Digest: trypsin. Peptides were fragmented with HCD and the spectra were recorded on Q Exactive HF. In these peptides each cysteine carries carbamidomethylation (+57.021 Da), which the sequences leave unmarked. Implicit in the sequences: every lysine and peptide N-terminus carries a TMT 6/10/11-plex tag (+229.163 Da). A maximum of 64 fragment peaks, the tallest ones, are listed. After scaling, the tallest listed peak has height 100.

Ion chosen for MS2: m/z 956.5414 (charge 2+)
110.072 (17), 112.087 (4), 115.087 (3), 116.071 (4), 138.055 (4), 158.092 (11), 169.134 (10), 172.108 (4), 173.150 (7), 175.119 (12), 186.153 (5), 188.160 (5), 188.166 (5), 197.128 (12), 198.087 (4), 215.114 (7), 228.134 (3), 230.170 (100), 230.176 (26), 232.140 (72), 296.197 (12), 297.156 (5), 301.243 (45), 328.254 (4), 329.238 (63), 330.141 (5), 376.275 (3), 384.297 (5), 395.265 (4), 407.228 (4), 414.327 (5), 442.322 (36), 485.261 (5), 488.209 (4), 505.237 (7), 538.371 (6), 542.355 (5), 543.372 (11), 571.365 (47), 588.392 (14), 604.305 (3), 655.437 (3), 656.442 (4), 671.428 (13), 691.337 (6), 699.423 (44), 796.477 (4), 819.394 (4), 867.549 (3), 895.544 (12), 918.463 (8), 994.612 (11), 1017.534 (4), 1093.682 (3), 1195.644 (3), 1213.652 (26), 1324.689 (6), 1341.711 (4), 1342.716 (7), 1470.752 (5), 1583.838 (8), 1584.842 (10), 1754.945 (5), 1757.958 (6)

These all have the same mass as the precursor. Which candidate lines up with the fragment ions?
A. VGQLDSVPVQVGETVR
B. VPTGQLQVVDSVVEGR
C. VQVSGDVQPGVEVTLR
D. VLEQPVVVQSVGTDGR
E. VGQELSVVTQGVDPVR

Answer: D
How many b and y ions match? 3 for A, 4 for B, 3 for C, 20 for D and 3 for E.

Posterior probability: 99%
Peaks accounted for: 230.170: intact tag; 232.140: y2; 329.238: b1; 571.365: b3; 301.243: a1; 699.423: b4; 442.322: b2; 1213.652: y12; 671.428: a4; 175.119: y1; 296.197: PVV internal; 895.544: b6; 197.128: PV internal; 543.372: a3; 158.092: y1-NH3; 994.612: b7; 169.134: PV-CO internal; 1584.842: y15 13C; 1583.838: y15; 918.463: y9; 215.114: y2-NH3; 1342.716: y13 13C; 505.237: y5; 691.337: y7; 1324.689: y13-NH3; 414.327: a2; 1470.752: y14; 330.141: y3-NH3; 1341.711: y13; 1017.534: y10; 796.477: b5; 395.265: PVVV internal; 819.394: y8; 488.209: y5-NH3; 112.087: immonium R-NH3; 1093.682: b8; 867.549: a6; 1195.644: y12-H2O; 228.134: VQ internal; 604.305: y6